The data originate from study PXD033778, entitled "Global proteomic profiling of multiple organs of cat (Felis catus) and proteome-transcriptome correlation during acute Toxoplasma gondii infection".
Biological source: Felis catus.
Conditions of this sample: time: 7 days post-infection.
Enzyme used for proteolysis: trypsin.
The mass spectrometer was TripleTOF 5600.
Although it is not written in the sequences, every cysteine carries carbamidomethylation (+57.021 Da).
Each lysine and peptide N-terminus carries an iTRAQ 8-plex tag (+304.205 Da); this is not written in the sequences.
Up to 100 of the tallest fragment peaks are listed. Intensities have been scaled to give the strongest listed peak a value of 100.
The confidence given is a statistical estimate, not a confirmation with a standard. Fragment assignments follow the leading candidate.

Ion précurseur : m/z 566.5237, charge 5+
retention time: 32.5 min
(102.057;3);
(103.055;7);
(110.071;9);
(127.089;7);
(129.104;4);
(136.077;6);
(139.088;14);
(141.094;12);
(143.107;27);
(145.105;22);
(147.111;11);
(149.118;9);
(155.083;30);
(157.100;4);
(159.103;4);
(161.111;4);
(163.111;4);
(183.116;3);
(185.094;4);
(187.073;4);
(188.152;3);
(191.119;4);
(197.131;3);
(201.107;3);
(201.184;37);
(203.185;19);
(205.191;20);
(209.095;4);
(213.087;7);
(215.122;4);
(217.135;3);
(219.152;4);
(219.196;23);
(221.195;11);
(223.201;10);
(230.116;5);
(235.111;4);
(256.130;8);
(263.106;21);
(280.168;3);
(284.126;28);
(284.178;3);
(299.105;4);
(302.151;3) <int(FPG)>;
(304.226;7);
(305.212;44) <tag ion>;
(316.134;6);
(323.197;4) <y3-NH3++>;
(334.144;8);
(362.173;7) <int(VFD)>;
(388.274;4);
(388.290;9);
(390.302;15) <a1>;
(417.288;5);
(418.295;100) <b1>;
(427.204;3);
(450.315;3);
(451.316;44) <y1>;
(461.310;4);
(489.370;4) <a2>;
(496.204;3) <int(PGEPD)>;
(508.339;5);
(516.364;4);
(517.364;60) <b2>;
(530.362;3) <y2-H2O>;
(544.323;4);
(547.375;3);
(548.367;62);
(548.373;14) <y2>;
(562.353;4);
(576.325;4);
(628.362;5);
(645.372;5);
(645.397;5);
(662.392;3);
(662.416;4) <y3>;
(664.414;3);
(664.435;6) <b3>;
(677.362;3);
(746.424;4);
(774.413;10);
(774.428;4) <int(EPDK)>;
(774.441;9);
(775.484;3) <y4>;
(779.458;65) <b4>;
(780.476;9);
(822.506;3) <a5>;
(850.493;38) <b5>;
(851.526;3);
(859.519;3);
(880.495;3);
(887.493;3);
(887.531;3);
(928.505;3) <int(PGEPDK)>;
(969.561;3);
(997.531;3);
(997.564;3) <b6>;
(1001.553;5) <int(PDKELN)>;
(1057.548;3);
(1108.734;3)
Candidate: IVFDAFPGEPDKELNPK, 0.99
Backbone bonds with an ion: 10 of 16
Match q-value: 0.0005
Protein: tRNA-binding domain-containing protein (AIMP1, A0ABI7ZJ97)
Taxon: Felis catus
Measured neutral mass: 2827.582 Da
Stretches of unproven order: P7-E13